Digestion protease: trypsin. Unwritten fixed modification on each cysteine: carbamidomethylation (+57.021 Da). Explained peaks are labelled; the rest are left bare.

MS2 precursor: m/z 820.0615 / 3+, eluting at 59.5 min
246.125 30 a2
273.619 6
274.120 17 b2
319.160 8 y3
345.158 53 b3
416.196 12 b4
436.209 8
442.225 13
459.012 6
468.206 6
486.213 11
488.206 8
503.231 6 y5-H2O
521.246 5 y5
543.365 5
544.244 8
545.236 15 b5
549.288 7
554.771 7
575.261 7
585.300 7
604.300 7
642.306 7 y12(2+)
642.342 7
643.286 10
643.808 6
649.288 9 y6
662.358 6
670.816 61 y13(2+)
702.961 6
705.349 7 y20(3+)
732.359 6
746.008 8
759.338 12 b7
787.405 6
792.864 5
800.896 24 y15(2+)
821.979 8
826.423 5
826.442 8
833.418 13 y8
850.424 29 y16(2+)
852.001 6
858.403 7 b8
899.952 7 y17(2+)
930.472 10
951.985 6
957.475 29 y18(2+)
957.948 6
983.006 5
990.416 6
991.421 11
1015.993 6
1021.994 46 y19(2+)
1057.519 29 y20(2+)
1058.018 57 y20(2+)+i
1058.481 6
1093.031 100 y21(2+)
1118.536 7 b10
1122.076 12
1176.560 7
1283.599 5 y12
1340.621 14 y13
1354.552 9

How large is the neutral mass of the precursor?
M = (m/z − 1.00728) × 3 = 2457.163 Da.

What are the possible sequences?
1. CLAAEDVVFIGPDTHAIQAMGDK, high, 99%